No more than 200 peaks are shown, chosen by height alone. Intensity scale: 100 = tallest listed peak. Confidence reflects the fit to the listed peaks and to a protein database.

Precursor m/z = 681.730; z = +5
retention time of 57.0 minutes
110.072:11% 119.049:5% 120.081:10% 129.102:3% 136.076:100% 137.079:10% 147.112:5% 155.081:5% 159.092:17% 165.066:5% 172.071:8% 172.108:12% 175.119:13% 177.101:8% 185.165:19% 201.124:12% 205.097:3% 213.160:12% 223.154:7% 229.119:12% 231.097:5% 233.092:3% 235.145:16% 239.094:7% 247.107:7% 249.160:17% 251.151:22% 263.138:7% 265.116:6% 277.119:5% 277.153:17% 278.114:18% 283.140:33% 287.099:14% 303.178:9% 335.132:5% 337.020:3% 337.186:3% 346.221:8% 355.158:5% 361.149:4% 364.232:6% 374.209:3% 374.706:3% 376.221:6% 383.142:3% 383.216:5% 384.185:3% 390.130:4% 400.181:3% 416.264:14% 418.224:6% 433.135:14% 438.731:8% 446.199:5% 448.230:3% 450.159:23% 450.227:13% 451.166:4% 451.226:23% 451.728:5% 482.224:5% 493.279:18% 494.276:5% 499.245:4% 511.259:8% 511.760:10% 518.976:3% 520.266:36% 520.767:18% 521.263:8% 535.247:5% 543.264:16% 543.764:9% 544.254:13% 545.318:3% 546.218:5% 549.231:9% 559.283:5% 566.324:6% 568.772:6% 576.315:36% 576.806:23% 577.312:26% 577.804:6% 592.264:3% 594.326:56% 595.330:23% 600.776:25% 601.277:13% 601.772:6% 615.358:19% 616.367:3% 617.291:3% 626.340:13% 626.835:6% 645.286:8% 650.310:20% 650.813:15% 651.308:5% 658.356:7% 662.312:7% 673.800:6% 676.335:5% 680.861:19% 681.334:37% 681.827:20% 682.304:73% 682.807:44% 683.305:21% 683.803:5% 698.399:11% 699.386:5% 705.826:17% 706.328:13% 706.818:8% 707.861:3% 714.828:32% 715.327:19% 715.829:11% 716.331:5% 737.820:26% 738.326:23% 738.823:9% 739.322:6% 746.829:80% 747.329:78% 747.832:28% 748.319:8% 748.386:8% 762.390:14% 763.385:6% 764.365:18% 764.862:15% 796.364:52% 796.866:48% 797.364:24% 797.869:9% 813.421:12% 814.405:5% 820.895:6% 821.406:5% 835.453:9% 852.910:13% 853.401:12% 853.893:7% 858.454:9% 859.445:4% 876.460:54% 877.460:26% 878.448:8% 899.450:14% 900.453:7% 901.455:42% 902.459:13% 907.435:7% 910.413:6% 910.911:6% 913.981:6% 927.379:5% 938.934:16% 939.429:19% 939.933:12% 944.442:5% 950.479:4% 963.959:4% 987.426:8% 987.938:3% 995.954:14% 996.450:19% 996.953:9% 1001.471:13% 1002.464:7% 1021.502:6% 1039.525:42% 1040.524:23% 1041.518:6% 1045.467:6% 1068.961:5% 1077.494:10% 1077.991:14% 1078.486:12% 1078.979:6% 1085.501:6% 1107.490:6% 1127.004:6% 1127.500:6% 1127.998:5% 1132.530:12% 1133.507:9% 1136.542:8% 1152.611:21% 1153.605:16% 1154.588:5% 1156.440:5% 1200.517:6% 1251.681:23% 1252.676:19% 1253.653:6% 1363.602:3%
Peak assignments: y1 at 175.119 | y2 at 303.178 | y3 at 416.264 | y5 at 615.358 | y6 at 762.390 | y7 at 899.450 | y7 2+ at 450.227 | y9 at 1085.501 | y9 2+ at 543.264 | y10 2+ at 600.776 | y11 at 1363.602 | y12 2+ at 746.829 | y13 2+ at 796.364 | y14 2+ at 852.910 | y15 2+ at 910.413 | y16 2+ at 938.934 | y17 2+ at 995.954 | y18 2+ at 1077.494 | y19 2+ at 1127.004 | b2 at 251.151 | b3 at 364.232 | b4 at 493.279 | b5 at 594.326 | b7 at 748.386 | b7 2+ at 374.706 | b8 at 876.460 | b8 2+ at 438.731 | b9 at 1039.525 | b9 2+ at 520.266 | b10 at 1152.611 | b10 2+ at 576.806 | b11 at 1251.681 | b11 2+ at 626.340 | b12 2+ at 707.861 | b18 2+ at 1021.502 | y6-CH4SO at 698.399 | y7-CH4SO at 835.453 | y8-CH4SO at 950.479 | y8-H2O at 996.450 | y10-CH4SO at 1136.542 | y10-NH3 2+ at 592.264 | y11-NH3 2+ at 673.800 | y12-CH4SO 2+ at 714.828 | y12-H2O 2+ at 737.820 | y13-CH4SO 2+ at 764.365 | y17-CH4SO 2+ at 963.959 | y17-NH3 2+ at 987.426 | y18-NH3 2+ at 1068.961 | b3-H2O at 346.221 | b5-H2O at 576.315 | b6-H2O 2+ at 337.186 | b8-H2O at 858.454 | b8-NH3 at 859.445 | b9-H2O 2+ at 511.259 | b9-NH3 2+ at 511.760 | a2 at 223.154 | int PG at 155.081 | int NG at 172.071 | int LV-CO at 185.165 | int DL-CO at 201.124 | int LV at 213.160 | int DL at 229.119 | int ET at 231.097 | int VY-CO at 235.145 | int YL-CO at 249.160 | int VY at 263.138 | int YL at 277.153 | int YN at 278.114 | int PGQ at 283.140 | int NGD at 287.099 | int YLV at 376.221 | int NGDL at 400.181 | int PGQYLV at 658.356 | imm H at 110.072 | imm Y at 136.076 | imm Y isotope at 137.079 | b9 2+ isotope at 520.767 | y9 2+ isotope at 543.764 | b10 2+ isotope at 577.312 | b5 isotope at 595.330 | y10 2+ isotope at 601.277 | y5 isotope at 616.367 | y12-CH4SO 2+ isotope at 715.327 | y12-CH4SO 2+ 2nd isotope at 715.829 | y12-CH4SO 2+ 3rd isotope at 716.331 | y12-H2O 2+ isotope at 738.326 | y12-H2O 2+ 2nd isotope at 738.823 | y12-H2O 2+ 3rd isotope at 739.322 | y12 2+ isotope at 747.329 | y12 2+ 2nd isotope at 747.832 | y13-CH4SO 2+ isotope at 764.862 | y13 2+ isotope at 796.866 | y13 2+ 2nd isotope at 797.364 | y13 2+ 3rd isotope at 797.869 | b8 isotope at 877.460 | y7 isotope at 900.453 | y15 2+ isotope at 910.911 | y16 2+ isotope at 939.429 | y16 2+ 2nd isotope at 939.933 | b9 isotope at 1040.524 | y18 2+ isotope at 1077.991 | y18 2+ 2nd isotope at 1078.486 | y18 2+ 3rd isotope at 1078.979 | y19 2+ isotope at 1127.500 | y19 2+ 2nd isotope at 1127.998 | b10 isotope at 1153.605 | b11 isotope at 1252.676
Best hit: HLLETPGQYLVYNGDLVEYDADHM(ox)AQLQR (99%)
Share of listed intensity explained: 67%
Bonds covered: 24 of 28
Source protein: Exocyst complex component 8 (EXOC8, Q8IYI6)
Protein positions: 174-202
Taxon: Homo sapiens
Residues whose order the peaks leave open: H1-L2, P6-G7, A21-D22, A25-Q26

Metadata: This sample is of Homo sapiens origin. Proteins were cut into peptides with trypsin. Method used for fragmentation: HCD.